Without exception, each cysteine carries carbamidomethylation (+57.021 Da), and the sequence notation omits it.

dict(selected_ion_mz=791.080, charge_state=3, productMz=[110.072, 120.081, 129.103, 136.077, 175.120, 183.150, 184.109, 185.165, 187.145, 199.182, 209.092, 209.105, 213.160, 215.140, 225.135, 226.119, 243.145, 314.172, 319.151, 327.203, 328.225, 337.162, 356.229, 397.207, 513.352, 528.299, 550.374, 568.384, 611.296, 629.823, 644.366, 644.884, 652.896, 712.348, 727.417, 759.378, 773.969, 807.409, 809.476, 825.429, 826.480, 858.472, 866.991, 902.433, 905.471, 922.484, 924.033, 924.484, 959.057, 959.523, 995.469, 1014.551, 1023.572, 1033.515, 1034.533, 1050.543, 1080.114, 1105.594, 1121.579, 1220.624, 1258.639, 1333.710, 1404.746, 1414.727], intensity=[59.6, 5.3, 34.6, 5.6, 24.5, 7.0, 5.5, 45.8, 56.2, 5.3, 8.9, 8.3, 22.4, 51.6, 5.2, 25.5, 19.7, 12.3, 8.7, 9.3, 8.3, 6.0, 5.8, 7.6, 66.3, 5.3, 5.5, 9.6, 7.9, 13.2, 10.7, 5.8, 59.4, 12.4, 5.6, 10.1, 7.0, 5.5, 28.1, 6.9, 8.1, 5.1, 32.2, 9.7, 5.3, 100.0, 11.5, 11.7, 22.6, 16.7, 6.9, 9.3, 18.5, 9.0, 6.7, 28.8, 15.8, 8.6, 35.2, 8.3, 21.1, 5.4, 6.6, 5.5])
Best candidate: LVNKLEEMGVHAQPLTTGMFR
Estimated confidence: 0.99
Mods: none
Formula: C104H171N29O30S2
Theoretical neutral mass: 2370.2188 Da
Backbone bonds with an ion: 12 of 20
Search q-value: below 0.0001
From protein: Protein arg-6, mitochondrial (arg-6, P54898)
Location: 161-181
Protein's organism: Neurospora crassa
Stretches of unproven order: L1-V2, K4-L5, E6-M8, G9-V10, T17-F20
Assignments: [(175.120, "y1"), (611.296, "y5"), (712.348, "y6"), (825.429, "y7"), (922.484, "y8"), (1050.543, "y9"), (1121.579, "y10"), (1258.639, "y11"), (629.823, "y11++"), (1414.727, "y13"), (902.433, "y16++"), (213.160, "b2"), (327.203, "b3"), (568.384, "b5"), (1033.515, "y9-NH3"), (550.374, "b5-H2O"), (185.165, "a2"), (187.145, "int. LT-CO"), (209.105, "int. HA"), (215.140, "int. LT"), (226.119, "int. QP"), (243.145, "int. NK"), (337.162, "int. HAQ"), (356.229, "int. NKL"), (110.072, "imm. H"), (120.081, "imm. F")]

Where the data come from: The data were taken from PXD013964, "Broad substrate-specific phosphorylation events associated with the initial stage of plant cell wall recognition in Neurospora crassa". The sample is from Neurospora crassa. Sample details: strain: FGSC 2489; genotype: wild type; medium: Vogel's salts, pre-grown on 2% sucrose; treatment: cellobiose; dose: 0.5%; time: 2 minute. Enzyme: trypsin. Note that the instrument was Q Exactive.